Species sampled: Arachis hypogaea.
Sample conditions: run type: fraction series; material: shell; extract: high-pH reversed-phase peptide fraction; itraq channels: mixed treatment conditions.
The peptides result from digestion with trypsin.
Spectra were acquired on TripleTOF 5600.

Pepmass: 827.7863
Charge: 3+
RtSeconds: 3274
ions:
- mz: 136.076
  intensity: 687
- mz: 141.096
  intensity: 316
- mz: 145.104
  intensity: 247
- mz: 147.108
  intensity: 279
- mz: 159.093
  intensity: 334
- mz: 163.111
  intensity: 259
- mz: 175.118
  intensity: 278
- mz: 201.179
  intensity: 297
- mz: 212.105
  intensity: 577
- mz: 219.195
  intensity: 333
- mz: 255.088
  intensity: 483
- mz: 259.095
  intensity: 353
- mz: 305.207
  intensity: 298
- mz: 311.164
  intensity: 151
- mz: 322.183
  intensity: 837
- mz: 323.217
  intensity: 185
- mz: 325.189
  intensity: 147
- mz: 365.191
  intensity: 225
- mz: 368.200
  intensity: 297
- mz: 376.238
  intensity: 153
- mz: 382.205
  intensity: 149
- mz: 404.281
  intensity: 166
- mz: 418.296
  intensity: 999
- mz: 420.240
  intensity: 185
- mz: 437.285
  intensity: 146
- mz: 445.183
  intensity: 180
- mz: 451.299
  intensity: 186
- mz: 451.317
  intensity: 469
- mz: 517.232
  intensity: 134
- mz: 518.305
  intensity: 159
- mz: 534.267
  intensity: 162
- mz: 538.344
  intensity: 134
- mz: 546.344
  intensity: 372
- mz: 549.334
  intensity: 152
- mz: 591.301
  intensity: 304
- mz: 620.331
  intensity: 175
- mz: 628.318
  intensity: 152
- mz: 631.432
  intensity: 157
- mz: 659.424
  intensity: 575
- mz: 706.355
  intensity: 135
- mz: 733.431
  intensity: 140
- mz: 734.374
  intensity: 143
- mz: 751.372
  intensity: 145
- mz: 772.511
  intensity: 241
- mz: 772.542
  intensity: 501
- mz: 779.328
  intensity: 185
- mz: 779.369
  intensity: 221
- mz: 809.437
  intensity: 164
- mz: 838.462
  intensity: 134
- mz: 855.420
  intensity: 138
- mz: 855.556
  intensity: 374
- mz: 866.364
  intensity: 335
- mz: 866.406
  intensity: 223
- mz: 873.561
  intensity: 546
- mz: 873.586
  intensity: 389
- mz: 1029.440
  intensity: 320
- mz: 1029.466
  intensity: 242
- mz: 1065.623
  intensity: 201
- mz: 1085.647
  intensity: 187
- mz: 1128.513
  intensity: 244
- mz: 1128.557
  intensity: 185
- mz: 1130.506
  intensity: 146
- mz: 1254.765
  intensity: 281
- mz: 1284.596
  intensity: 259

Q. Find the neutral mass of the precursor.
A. 2480.337 Da; that is (m/z − 1.00728) times 3.

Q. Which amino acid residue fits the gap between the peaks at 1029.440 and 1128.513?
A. The match is valine (V): gap 99.073, residue mass 99.068.

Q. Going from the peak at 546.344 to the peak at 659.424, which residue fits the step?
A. Delta = 113.080; match: leucine or isoleucine (L/I) (residue mass 113.084).

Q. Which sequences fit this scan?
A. (+304.21)-IQLLTPNIGVVYSGMGPDFR (99%)

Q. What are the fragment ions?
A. 136.076 (imm. Y), 175.118 (y1), 322.183 (y2), 382.205 (PNIG internal), 418.296 (b1), 517.232 (y4-17), 534.267 (y4), 546.344 (b2), 631.432 (a3), 659.424 (b3), 772.511 (b4), 855.420 (y16^2), 855.556 (b5-18), 866.364 (y8), 873.561 (b5), 1029.440 (y9), 1128.513 (y10), 1254.765 (b9), 1284.596 (y12)

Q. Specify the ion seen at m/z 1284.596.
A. m/z: 1284.596 | Ion: y12 | Description: the last 12 residues (GVVYSGMGPDFR), charge 1+

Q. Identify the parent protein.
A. Proteasome alpha-type subunits domain-containing protein (Ahy_A07g036828, A0A445CH21), residues 145 to 164; the same sequence is also encoded elsewhere (other genes: 2).